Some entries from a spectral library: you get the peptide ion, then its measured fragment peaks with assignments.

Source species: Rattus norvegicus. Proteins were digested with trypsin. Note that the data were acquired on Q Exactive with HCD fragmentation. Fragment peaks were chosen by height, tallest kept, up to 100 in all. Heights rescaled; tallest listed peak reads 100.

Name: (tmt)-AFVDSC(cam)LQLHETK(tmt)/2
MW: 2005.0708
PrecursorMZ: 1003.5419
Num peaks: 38
104.516 2
110.071 7 imm(H)
131.830 4
141.803 3
168.973 3
171.921 3
174.109 4
178.230 100
230.169 49 whole tag
237.671 5
239.770 3
251.149 6 int LH
258.716 3
273.212 14 a1
301.207 28 b1
376.276 17 y1
377.973 4
420.281 12 a2
442.217 4
448.275 28 b2
477.322 23 y2
519.347 6 a3
547.345 5 b3
588.349 5 y3-H2O
606.364 5 y3
662.370 39 b4
664.328 4
743.425 30 y4
783.536 4
856.506 8 y5
881.442 6 a6
891.425 4 b6-H2O
909.431 17 b6
1022.514 14 b7
1150.576 27 b8
1263.662 17 b9
1459.521 4
1836.478 5
P(correct): 0.99

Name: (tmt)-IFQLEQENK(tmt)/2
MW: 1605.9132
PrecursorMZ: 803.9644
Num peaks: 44
101.312 2
107.941 2
110.071 6
110.745 3
111.342 3
122.835 3
139.920 3
149.139 3
161.745 4
173.149 5
178.230 100
191.840 4
202.278 4
205.030 4
208.774 3
223.548 4
230.170 89 whole tag
241.350 4
293.337 4
299.106 4
315.260 13 a1
323.528 4
323.819 5
343.253 26 b1
375.713 5
376.275 22 y1
473.326 7
490.319 24 b2
590.388 7 a3
618.383 18 b3
643.107 4
747.423 9 y4
771.956 18
860.034 5
860.506 7 b5
876.459 7 y5
986.494 5
989.543 7 y6
1099.962 4
1117.602 14 b7
1118.414 5
1264.675 5 y8
1286.311 5
1452.793 16
P(correct): 0.99

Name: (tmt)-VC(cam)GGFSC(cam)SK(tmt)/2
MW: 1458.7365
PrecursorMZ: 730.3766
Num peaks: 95
103.778 1
110.072 6
120.081 1 imm(F)
136.076 3
141.299 1
155.126 1
156.113 1
156.123 2
158.092 1
173.150 6
175.119 4
175.156 3
175.230 1
186.153 2
188.160 6
199.108 5
213.087 7
218.356 1
220.706 1
229.166 2
230.161 2
230.170 100 whole tag
238.208 2
238.219 1
247.197 1
275.081 2 int C(cam)GG
296.123 1
301.244 25 a1
313.245 1
314.135 7
315.261 1
317.121 1
329.239 27 b1
330.270 2
347.131 1
352.557 1
376.276 14 y1
396.458 1
400.155 2
400.365 1
400.422 8
400.444 2
400.487 2
400.615 1
400.674 1
400.700 2
461.275 1 a2
463.307 12 y2
488.255 7
489.269 12 b2
510.826 1
519.556 1
546.290 6 b3
573.347 2
589.303 9
601.339 5
603.312 8 b4
617.297 24
623.337 9 y3
640.374 2
682.425 2
684.872 1
698.350 4
702.386 8
707.374 1
710.369 15 y4
715.371 2
721.370 6 precursor-H2O²⁺
722.386 9 a5
750.378 10 b5
809.417 2 a6
837.412 2 b6
857.436 3 y5
882.462 2
884.758 1
914.465 9 y6
969.447 4 a7
971.482 14 y7
976.395 2
993.448 1
997.442 5 b7
1084.472 4 b8
1102.489 8
1115.493 2
1131.511 28 y8
1154.561 1
1230.584 10
1257.575 1
1272.584 1
1285.599 2
1287.593 2
1301.616 20
1302.617 35
1304.627 34
1358.396 1
P(correct): 0.99

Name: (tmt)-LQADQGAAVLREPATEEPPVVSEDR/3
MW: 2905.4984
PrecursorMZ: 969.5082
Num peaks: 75
101.071 9 imm(Q)
107.757 22
107.761 13
107.794 10
107.797 9
121.511 5
133.855 6
143.117 6
145.540 5
161.987 6
175.119 100 y1
230.170 87 whole tag
250.683 6
273.119 9 y2-NH3
290.146 42 y2
294.181 7 int PPV
315.259 12 a1
343.254 37 b1
366.182 5
376.276 8
399.520 14
399.602 7
399.759 7
399.796 44
399.826 21
399.874 14
399.894 12
400.051 8
400.085 9
400.136 9
401.207 6 y7²⁺
421.734 11
449.735 11 y8²⁺
457.252 11
471.313 27 b2
611.441 7
657.376 51 b4
676.895 24 b11²⁺
727.417 24
741.418 8 b12²⁺
755.207 7
757.825 6
853.981 7
885.498 7 a7
889.038 8
898.461 76 y8
913.495 9 b7
921.032 7
940.508 12 b16²⁺
963.833 29 precursor-NH3³⁺
965.446 6
984.531 9 b8
991.530 24
1005.028 37 b17²⁺
1054.056 8
1098.704 7
1117.063 9 y21-NH3²⁺
1125.569 23 y21²⁺
1126.072 49 y21²⁺ 13C
1152.114 12
1183.594 7
1219.097 8
1274.619 11
1283.135 21
1309.677 9
1339.676 23
1352.676 8
1367.196 10
1368.678 14
1376.693 50
1425.680 31 y13
1539.713 7
2036.203 7
2656.972 8
2700.430 7
P(correct): 0.99

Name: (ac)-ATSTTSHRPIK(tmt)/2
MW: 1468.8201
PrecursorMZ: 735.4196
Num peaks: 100
110.071 9 imm(H)
147.325 2
147.334 5
147.343 11
147.353 3
147.361 2
155.126 2
171.076 2
178.227 25
197.092 3 b2-H2O
215.102 11 b2
230.170 47 whole tag
252.145 6
266.113 7
272.125 2
273.212 2
277.141 13
284.123 14 b3-H2O
285.213 2
294.167 2 int HR
302.135 7 b3
313.207 8
313.244 2
341.181 2
359.192 10
362.206 8
364.172 7
367.162 7
368.228 2
371.759 2
376.275 38 y1
377.204 9
385.171 14 b4-H2O
390.200 11
431.777 4 y5-NH3²⁺
437.880 2
440.289 14 y5²⁺
465.221 3
468.209 8
483.804 8 y6²⁺
486.219 10 b5-H2O
489.359 8 y2
534.329 8 y7²⁺
569.680 2
571.368 3
573.251 9 b6-H2O
584.853 8 y8²⁺
586.412 100 y3
619.855 2 y9-NH3²⁺
628.370 9 y9²⁺
638.374 3
653.381 9
671.391 36
678.891 10 y10²⁺
700.325 6 a7
702.363 3
704.401 3
710.309 3 b7-H2O
713.402 29
717.392 2
717.899 3
720.407 6
725.487 23 y4-NH3
726.410 28 precursor-H2O²⁺
726.903 20 precursor-NH3²⁺
727.341 12
728.322 3 b7
729.350 2
742.514 7 y4
745.345 7
842.399 9
856.428 3 a8
862.544 7 y5-NH3
867.395 16 b8-NH3
879.570 6 y5
884.420 20 b8
949.575 6 y6-NH3
966.602 7 y6
1025.633 2
1050.620 3 y7-NH3
1066.564 16 a10
1067.654 9 y7
1094.554 6 b10
1112.565 17
1168.697 6 y8
1240.662 10
1255.735 9 y9
1267.037 2
1267.663 3
1268.677 6
1270.683 3
1271.675 4
1294.675 12
1297.676 18
1311.701 23
1312.698 52
1314.709 36
1315.706 60
1316.726 2
1396.558 2
P(correct): 0.99